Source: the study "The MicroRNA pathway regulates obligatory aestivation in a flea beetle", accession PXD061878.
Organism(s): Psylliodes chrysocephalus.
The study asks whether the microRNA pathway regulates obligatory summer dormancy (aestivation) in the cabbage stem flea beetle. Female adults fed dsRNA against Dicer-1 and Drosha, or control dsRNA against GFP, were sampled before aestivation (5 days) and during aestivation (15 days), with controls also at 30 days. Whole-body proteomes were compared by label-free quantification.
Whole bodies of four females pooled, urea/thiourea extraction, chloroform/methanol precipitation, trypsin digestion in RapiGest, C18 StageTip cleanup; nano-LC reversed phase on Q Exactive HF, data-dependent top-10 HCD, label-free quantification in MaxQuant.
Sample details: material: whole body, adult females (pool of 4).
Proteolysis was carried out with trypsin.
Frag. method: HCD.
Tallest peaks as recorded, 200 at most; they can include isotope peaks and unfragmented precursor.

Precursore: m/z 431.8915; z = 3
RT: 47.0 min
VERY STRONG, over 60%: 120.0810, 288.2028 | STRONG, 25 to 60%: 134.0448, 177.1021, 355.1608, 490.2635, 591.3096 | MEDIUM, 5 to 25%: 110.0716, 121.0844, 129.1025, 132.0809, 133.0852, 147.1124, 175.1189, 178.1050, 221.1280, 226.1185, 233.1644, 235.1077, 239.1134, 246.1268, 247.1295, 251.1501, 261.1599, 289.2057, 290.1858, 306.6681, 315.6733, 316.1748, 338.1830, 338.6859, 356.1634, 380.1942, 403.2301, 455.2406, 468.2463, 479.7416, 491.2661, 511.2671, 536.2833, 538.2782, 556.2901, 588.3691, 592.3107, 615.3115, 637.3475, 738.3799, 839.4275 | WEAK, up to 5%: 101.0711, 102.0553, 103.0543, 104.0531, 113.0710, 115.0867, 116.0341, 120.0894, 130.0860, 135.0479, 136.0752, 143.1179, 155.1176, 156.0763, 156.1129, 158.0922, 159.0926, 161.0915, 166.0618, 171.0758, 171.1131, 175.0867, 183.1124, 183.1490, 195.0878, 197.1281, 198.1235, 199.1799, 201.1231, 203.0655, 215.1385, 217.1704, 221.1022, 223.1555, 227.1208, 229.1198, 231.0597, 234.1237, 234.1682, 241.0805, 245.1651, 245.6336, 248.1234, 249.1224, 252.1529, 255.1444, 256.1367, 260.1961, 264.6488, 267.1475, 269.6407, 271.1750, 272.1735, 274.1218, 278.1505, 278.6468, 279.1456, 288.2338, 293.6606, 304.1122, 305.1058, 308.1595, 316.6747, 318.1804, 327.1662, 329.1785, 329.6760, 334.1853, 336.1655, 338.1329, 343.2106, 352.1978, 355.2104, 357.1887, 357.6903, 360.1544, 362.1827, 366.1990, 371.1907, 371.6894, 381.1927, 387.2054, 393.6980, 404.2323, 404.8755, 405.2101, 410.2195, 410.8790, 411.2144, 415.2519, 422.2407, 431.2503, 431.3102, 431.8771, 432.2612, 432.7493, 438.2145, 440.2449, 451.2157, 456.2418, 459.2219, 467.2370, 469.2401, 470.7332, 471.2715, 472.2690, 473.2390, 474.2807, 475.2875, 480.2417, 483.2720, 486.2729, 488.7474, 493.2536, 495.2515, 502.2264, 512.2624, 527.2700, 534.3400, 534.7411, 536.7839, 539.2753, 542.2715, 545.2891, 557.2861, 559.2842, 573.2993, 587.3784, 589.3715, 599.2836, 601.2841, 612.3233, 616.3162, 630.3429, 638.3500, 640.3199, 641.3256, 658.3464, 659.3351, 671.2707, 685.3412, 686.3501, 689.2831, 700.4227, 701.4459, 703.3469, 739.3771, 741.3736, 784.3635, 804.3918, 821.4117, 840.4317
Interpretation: [Carbamidomethyl]-FLHTFTSDLR
Confidence: 0.85
Next best: none of these (prob. 0.15)
PTMs: carbamidomethylation on the N-terminus; Elemental formula: C59H88N16O17; Monoisotopic mass: 1292.6513 Da; Precursor mass error: +1.0 ppm; Matched intensity: 53%; Backbone bonds with an ion: 9 of 9; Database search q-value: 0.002; Species: Psylliodes chrysocephalus; Measured neutral mass: 1292.653 Da; Order not fixed by the main ion series: none
Labelled peaks: 288.2028 y2, 120.0810 imm. F, 177.1021 a1, 490.2635 y4, 591.3096 y5, 110.0716 imm. H, 175.1189 y1, 251.1501 internal LH, 403.2301 y3, 289.2057 y2+i, 839.4275 y7, 556.2901 b4, 479.7416 y8-H2O^2, 738.3799 y6, 290.1858 a2, 239.1134 internal HT, 455.2406 b3, 221.1280 internal TF-CO, 491.2661 y4+i, 592.3107 y5+i, 121.0844 imm. F+i, 536.2833 y9-H2O^2, 178.1050 a1+i, 538.2782 b4-H2O, 840.4317 y7+i, 352.1978 internal LHT, 271.1750 y2-NH3, 411.2144 y7-H2O^2, 480.2417 y8-H2O^2+i, 223.1555 internal LH-CO, 536.7839 y9-H2O^2+i, 488.7474 y8^2, 245.6336 y4^2, 158.0922 y1-NH3, 201.1231 internal DL-CO, 456.2418 b3+i, 393.6980 b6-H2O^2, 573.2993 y5-H2O, 739.3771 y6+i, 221.1022 internal HT-H2O, 278.6468 b4^2, 545.2891 y9^2, 404.2323 y3+i, 249.1224 internal TF, 269.6407 b4-H2O^2, 318.1804 b2, 685.3412 b5-H2O, 821.4117 y7-H2O, 203.0655 internal SD, 686.3501 b5-H2O+i, 304.1122 internal TSD, 252.1529 internal LH+i, 334.1853 internal LHT-H2O, 473.2390 y4-NH3, 229.1198 internal DL